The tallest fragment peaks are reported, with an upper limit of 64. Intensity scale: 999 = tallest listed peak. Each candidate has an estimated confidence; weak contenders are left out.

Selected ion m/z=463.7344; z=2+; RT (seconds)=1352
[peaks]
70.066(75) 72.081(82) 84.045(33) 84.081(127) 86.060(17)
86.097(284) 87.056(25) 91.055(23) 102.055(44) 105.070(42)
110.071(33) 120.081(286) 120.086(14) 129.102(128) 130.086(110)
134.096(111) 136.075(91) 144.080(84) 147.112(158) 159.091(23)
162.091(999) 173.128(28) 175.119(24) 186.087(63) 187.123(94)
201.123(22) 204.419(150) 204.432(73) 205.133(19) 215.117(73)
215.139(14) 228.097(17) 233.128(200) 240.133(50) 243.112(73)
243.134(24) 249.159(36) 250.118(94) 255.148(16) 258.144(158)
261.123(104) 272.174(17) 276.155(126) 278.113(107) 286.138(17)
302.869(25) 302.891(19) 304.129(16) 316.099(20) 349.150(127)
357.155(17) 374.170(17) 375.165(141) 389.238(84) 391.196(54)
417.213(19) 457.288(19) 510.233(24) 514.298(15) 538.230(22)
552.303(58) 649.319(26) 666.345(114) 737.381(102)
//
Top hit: [+42.0106]-FANYIEK
How sure: 90%
Could also be: none close
Modifications: acetylation on the N-terminus
Elemental formula: C44H63N9O13
Calculated mass: 925.4545 Da
Matched intensity: 76%
Cleavages seen: 6 of 6
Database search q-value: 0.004
From protein: Desmin (Des, P31001)
Taxon: Mus musculus
Order taken from the database: none
Assigned peaks: a1 = 162.09, Imm-F = 120.08, Imm-L/I = 86.10, a2 = 233.13, y1 = 147.11, y2-H2O = 258.14, b3 = 375.17, y1-H2O = 129.10, internal ANY = 349.15, Imm-K-NH3 = 84.08, y2 = 276.16, y5 = 666.35, y1-NH3 = 130.09, internal NY = 278.11, b2 = 261.12, y6 = 737.38, internal NY-CO = 250.12, Imm-Y = 136.08, y3 = 389.24, b2-H2O = 243.11, internal AN = 186.09, y4 = 552.30, internal NYI = 391.20, Imm-E = 102.06, Imm-E-H2O = 84.05, y5-NH3 = 649.32, Imm-N = 87.06, internal IE = 243.13, a4 = 510.23, b4 = 538.23, b3-H2O = 357.16, internal IE-CO = 215.14

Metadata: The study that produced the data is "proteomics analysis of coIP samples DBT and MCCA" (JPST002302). The sample was prepared from Mus musculus. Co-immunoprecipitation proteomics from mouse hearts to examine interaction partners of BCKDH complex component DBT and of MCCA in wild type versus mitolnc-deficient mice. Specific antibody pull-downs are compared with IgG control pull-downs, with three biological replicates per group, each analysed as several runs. Recorded for this sample: genotype: wild type; treatment: IgG control pull-down. Peptides were generated by digestion with trypsin. Fragmentation: HCD; instrument: Q Exactive.